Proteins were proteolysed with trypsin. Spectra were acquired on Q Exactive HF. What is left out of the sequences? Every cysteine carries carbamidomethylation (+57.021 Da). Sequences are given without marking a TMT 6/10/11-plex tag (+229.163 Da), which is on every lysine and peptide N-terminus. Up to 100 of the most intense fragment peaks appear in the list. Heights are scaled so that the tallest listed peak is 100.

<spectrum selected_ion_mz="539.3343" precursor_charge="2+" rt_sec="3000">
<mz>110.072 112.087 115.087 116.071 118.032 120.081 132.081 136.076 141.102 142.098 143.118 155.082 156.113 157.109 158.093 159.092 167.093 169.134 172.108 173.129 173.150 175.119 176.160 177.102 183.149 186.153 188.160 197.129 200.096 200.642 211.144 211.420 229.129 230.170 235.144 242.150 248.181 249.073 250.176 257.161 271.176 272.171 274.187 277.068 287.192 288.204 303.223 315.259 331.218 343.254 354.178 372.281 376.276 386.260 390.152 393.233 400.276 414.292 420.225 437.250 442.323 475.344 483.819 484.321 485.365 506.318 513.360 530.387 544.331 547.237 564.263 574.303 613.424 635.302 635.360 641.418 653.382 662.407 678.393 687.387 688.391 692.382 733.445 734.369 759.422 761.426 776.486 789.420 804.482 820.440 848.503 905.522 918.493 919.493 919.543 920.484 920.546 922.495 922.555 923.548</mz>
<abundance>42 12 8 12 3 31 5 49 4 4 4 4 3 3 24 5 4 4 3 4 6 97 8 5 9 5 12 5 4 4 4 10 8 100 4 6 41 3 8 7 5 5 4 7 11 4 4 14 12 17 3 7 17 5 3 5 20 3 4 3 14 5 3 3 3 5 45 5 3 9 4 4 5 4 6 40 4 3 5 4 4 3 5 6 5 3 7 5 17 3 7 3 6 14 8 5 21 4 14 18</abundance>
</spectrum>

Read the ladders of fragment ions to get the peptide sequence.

Converting the precursor at m/z 539.3343 (2+) to neutral mass gives 1076.654 Da.

Start at 19.018 (water plus a proton) and follow the y series from the C-terminus:
y1 175.119: +156.101 = R
y2 274.187: +99.068 = V
y3 437.250: +163.063 = Y
y5 678.393: +241.143 = perhaps L/I + Q (order unknown)
Going from the last y ion to the whole peptide (MH+): 399.27 = perhaps A + V, or G + L/I, after taking off the terminal +229.16 (order unknown)

b series, N-terminal residue first, counted from a proton (1.007):
b1 287.192: +286.185 = G with the terminal +229.16
b2 400.276: +113.084 = L/I
b3 513.360: +113.084 = L/I
b4 641.418: +128.058 = Q
b5 804.482: +163.064 = Y
Spacing between the final b ion and MH+ minus water: 255.17 = perhaps R + V (order unknown)

Calculated mass 1076.655 Da; matched peptide GILQYVR. Note that the steps do not separate L from I.

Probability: 98%
Identified fragments:
ion	m/z
y1	175.119
y2	274.187
y3	437.250
y5	678.393
b1	287.192
b2	400.276
b3	513.360
b4	641.418
b5	804.482
y1-H2O	157.109
y1-NH3	158.093
y2-NH3	257.161
y3-NH3	420.225
a2	372.281
a3	485.365
a4	613.424
a5	776.486
immonium R-NH3	112.087
immonium Y	136.076
whole tag	230.170